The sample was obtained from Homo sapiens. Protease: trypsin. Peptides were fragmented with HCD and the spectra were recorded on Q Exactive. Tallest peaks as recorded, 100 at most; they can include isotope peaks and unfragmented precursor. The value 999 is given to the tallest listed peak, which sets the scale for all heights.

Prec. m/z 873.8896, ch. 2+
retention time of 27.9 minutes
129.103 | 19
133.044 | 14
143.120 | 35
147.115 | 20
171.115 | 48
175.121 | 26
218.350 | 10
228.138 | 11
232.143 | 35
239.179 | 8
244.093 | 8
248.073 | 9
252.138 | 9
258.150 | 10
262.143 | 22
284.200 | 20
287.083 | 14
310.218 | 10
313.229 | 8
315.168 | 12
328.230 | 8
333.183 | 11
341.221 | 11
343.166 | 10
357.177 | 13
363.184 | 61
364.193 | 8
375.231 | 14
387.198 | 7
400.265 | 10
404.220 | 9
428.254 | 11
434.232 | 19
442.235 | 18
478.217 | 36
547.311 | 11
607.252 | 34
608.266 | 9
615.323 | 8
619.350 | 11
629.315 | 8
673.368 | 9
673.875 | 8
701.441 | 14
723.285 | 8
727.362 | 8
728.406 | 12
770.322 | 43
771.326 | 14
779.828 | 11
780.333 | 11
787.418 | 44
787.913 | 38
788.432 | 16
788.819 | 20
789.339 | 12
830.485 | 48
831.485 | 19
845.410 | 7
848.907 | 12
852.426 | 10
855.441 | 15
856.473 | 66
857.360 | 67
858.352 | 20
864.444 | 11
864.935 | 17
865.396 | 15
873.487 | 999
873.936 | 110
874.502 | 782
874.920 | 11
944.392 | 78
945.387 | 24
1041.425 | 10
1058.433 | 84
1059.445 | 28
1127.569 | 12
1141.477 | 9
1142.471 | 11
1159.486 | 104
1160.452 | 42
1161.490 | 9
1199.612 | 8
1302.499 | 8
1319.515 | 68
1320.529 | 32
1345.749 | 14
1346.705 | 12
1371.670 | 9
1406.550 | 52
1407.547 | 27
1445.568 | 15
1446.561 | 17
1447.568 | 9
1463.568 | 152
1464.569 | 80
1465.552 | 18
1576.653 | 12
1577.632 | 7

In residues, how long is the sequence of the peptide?
Length: 16 residues.

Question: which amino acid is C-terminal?
The residue is arginine (R).

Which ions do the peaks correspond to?
mz,ion
133.044,immonium C(cam)
143.120,a2
171.115,b2
175.121,y1
232.143,y2
248.073,SC(cam) internal
258.150,IGS internal
284.200,b3
313.229,a4
341.221,b4
363.184,y3
428.254,b5
478.217,y4
607.252,y5
723.285,y13-H2O^2
770.322,y6
771.326,y6 M+1
779.828,y14-H2O^2
780.333,y14-H2O^2 M+1
788.819,y14^2
857.360,y7
944.392,y8
945.387,y8 M+1
1058.433,y9
1059.445,y9 M+1
1141.477,y10-H2O
1142.471,y10-H2O M+1
1159.486,y10
1302.499,y11-NH3
1319.515,y11
1320.529,y11 M+1
1406.550,y12
1407.547,y12 M+1
1445.568,y13-H2O
1446.561,y13-NH3
1447.568,y13-NH3 M+1
1463.568,y13
1464.569,y13 M+1
1576.653,y14

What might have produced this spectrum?
GLIGSC(cam)TNSSYEDMGR
Conf.: 99%

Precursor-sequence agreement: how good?
That is an error of +17.0 ppm, since the calculated m/z is 873.8747.

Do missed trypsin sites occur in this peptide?
Missed cleavages: none.

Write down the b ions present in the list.
b2, b3, b4 and b5.

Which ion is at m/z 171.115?
You are looking at b2 at m/z 171.115, which corresponds to the first 2 residues (GL), charge 1+.